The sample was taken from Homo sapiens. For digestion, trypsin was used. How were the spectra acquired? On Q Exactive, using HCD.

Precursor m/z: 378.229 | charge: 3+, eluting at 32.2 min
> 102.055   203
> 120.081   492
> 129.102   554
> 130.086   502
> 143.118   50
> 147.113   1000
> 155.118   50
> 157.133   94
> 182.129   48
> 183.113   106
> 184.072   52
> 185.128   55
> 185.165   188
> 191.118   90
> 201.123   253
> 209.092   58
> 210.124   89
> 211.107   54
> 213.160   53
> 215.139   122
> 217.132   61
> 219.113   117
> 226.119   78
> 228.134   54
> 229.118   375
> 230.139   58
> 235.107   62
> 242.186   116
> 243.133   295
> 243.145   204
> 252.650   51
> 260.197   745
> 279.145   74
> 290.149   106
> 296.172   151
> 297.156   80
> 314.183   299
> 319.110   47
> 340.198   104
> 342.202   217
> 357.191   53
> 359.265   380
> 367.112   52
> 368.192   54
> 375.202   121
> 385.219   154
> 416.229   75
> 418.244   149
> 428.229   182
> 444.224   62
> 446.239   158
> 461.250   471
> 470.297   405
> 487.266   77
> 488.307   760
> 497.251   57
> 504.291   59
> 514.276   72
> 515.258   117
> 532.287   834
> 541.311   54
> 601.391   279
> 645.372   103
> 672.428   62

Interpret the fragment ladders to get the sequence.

With a charge of 3+, the precursor at m/z 378.229 amounts to 1131.665 Da as a neutral molecule.

y series from the C-terminal end, starting value H2O + H+ (19.018):
y1 147.113: +128.095 = K
y2 260.197: +113.084 = L/I
y3 359.265: +99.068 = V
y4 488.307: +129.042 = E
y5 601.391: +113.084 = L/I
y6 672.428: +71.037 = A
MH+ exceeds the last y ion by 460.24, corresponding to a gap of unknown composition

b series, read from the N-terminus, starting from a proton (1.007):
b2 243.145: +242.138 = possibly E + L/I, or K + N (order not shown)
b3 314.183: +71.038 = A
b4 461.250: +147.067 = F
b5 532.287: +71.037 = A
b6 645.372: +113.085 = L/I

From these steps alone: [gap 242.138]AFALEVLK. Each L may be isoleucine.

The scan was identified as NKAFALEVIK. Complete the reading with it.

242.138: NK, 242.138 by calculation
The peptide's calculated mass is 1131.665 Da.

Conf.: confident, 99%
Fragment ions: Imm-E (102.06), Imm-F (120.08), y1-H2O (129.10), y1-NH3 (130.09), y1 (147.11), internal AL-CO (157.13), internal AL (185.13), internal VI-CO (185.17), internal AF-CO (191.12), internal EV-CO (201.12), internal EV-H2O (211.11), internal VI (213.16), internal LE-CO (215.14), internal AF (219.11), b2-NH3 (226.12), internal EV (229.12), y2-H2O (242.19), internal LE (243.13), b2 (243.15), y2 (260.20), internal AFA (290.15), b3-H2O (296.17), b3-NH3 (297.16), b3 (314.18), internal LEV (342.20), y3 (359.27), internal KAFA (418.24), b4-NH3 (444.22), b4 (461.25), y4-H2O (470.30), y4 (488.31), a5 (504.29), b5-H2O (514.28), b5-NH3 (515.26), b5 (532.29), y5 (601.39), b6 (645.37), y6 (672.43)